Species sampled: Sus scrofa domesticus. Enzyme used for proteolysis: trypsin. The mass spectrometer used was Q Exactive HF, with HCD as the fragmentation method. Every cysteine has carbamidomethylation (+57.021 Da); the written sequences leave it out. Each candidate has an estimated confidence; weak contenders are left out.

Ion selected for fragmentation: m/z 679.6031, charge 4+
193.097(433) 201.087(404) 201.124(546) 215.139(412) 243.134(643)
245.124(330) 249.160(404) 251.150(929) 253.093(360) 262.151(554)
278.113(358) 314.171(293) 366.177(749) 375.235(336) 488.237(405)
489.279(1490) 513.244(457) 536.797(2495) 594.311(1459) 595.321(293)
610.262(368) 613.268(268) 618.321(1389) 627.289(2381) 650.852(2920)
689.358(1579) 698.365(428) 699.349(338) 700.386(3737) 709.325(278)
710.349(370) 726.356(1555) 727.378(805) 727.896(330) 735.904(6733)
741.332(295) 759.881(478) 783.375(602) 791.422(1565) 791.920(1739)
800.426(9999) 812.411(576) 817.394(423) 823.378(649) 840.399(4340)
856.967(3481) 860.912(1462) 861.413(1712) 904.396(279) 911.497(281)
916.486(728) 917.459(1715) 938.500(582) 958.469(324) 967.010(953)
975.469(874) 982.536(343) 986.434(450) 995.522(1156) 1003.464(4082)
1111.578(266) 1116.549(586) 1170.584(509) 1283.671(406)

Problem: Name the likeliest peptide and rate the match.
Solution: LHDFNVGGYIEAVLDRNLAENISR, probability 0.99

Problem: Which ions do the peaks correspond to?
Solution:
262.151	y2
375.235	y3
489.279	y4
618.321	y5
689.358	y6
916.486	y8
536.797	y9^2+
594.311	y10^2+
650.852	y11^2+
700.386	y12^2+
735.904	y13^2+
800.426	y14^2+
856.967	y15^2+
938.500	y16^2+
967.010	y17^2+
995.522	y18^2+
251.150	b2
366.177	b3
513.244	b4
627.289	b5
726.356	b6
783.375	b7
840.399	b8
1003.464	b9
1116.549	b10
245.124	y2-NH3
1170.584	y10-NH3
1283.671	y11-NH3
791.422	y14-H2O^2+
791.920	y14-NH3^2+
610.262	b5-NH3
709.325	b6-NH3
823.378	b8-NH3
986.434	b9-NH3
699.349	b13-H2O^2+
698.365	a6
975.469	a9
201.087	internal-EA
201.124	internal-IS
215.139	internal-IE-CO
243.134	internal-IE
253.093	internal-HD
278.113	internal-GGY
314.171	internal-IEA

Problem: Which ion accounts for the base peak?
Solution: mz=800.426; ion=y14^2+; description=the last 14 residues (EAVLDRNLAENISR), charge 2+